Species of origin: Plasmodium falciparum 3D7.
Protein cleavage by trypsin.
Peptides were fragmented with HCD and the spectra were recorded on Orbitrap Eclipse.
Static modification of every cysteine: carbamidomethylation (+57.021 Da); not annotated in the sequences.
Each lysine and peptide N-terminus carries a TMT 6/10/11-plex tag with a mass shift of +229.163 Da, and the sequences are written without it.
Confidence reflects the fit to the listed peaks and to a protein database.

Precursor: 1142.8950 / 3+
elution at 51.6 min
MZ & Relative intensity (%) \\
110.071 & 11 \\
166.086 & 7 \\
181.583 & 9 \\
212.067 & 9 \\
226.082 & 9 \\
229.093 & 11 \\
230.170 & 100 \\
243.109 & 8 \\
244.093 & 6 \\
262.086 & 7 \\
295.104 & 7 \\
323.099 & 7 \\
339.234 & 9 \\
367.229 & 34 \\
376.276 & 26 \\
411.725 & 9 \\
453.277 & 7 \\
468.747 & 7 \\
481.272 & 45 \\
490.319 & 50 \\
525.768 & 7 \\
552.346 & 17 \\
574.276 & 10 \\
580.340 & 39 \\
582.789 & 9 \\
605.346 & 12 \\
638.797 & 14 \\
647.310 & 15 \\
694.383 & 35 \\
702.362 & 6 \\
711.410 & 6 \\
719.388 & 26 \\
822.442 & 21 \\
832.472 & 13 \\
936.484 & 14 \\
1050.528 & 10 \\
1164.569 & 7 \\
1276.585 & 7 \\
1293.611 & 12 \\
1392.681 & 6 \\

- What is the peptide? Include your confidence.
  {"HNVNQNNNEVIVM[Oxidation]NNQTEEQINDNK": "99%"}

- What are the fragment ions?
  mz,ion
230.17,cleaved tag
490.32,y2
481.27,b2
580.34,b3
694.38,b4
367.23,b1
719.39,y4
376.28,y1
822.44,b5
552.35,a3
647.31,b9^2
638.80,b9-NH3^2
936.48,b6
832.47,y5
605.35,y3
1293.61,b9
229.09,internal NN
110.07,immonium H
574.28,b8-NH3^2
1050.53,b7
339.23,a1
582.79,b8^2
226.08,internal NE-H2O
411.73,b5^2
243.11,internal NQ
1276.59,b9-NH3
1164.57,b8
453.28,a2
262.09,internal M[Oxidation]N
468.75,b6^2
525.77,b7^2
1392.68,b10
702.36,y4-NH3
244.09,internal NE

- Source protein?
  Metacaspase-2 (MCA2, Q8IL84), residues 793 to 817.